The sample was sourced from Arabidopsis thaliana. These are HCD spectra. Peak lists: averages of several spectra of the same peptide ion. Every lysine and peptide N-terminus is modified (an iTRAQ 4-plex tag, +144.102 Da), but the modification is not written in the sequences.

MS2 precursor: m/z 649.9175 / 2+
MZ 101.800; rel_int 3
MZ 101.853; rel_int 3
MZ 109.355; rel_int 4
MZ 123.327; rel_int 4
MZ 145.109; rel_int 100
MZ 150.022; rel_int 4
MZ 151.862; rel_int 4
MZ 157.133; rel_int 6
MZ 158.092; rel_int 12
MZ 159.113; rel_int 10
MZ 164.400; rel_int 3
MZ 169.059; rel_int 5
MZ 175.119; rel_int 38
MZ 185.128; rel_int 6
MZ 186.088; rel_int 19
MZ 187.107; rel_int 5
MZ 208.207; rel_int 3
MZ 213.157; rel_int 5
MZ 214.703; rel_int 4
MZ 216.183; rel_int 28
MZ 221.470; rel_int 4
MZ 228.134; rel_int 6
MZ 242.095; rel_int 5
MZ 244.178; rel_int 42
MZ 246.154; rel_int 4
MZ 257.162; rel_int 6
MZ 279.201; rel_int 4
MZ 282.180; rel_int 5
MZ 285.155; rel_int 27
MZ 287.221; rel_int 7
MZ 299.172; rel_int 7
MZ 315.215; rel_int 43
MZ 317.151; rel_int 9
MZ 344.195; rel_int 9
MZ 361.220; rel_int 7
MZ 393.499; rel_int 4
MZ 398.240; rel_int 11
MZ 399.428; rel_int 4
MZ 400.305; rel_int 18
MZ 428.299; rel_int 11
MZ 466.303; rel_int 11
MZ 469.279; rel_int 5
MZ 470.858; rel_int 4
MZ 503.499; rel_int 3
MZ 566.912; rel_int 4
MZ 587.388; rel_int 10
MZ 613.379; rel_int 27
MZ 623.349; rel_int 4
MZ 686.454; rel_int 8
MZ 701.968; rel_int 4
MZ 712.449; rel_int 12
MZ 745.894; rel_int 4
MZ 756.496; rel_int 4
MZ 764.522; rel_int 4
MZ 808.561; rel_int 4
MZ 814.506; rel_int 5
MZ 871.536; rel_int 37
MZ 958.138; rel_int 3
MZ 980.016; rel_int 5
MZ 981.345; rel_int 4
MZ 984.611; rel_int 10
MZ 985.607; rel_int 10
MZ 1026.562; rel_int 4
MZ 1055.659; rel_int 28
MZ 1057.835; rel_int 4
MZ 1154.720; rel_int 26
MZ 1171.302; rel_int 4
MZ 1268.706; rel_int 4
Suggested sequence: VAIGQVLLSVR
Probability correct: 99%
Other contenders: none close
Modified residues: only the fixed ones
Explained intensity: 75%
Bonds covered: 7 of 10
Residues whose order the peaks leave open: G4-Q5, S9-V10
Ion assignments: 175.119 [y1], 361.220 [y3], 587.388 [y5], 686.454 [y6], 871.536 [y8], 984.611 [y9], 1055.659 [y10], 244.178 [b1], 315.215 [b2], 428.299 [b3], 613.379 [b5], 712.449 [b6], 158.092 [y1-NH3], 257.162 [y2-NH3], 344.195 [y3-NH3], 216.183 [a1], 287.221 [a2], 400.305 [a3], 157.133 [internal AI-CO], 159.113 [internal SV-CO], 185.128 [internal AI], 186.088 [internal GQ], 187.107 [internal SV], 213.157 [internal VL], 228.134 [internal QV], 285.155 [internal GQV], 299.172 [internal IGQ], 398.240 [internal IGQV], 145.109 [whole tag], 985.607 [y9 13C]